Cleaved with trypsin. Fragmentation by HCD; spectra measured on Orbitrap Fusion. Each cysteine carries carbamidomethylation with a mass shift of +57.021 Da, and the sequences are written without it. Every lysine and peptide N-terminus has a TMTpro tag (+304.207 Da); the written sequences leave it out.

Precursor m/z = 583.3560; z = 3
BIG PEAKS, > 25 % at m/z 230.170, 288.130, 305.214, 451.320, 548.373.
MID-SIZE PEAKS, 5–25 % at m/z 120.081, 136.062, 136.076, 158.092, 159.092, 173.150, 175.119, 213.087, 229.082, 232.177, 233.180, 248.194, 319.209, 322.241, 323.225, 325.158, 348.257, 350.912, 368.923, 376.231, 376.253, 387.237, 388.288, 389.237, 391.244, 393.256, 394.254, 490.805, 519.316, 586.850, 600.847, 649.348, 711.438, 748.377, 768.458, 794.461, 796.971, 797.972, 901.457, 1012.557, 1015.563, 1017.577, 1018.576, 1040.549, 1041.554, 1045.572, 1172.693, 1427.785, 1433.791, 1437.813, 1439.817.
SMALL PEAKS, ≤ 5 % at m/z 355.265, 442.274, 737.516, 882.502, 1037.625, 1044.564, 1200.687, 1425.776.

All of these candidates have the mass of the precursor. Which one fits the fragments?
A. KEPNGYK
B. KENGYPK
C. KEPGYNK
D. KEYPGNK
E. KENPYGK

Result: B, KENGYPK.

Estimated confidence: near certain
Explained peaks: 136.076 immonium Y; 305.214 tag ion; 451.320 y1; 490.805 b3^2; 519.316 b4^2; 548.373 y2; 600.847 b5^2; 711.438 y3; 737.516 b1; 768.458 y4; 882.502 y5; 1037.625 b4; 1172.693 a5; 1200.687 b5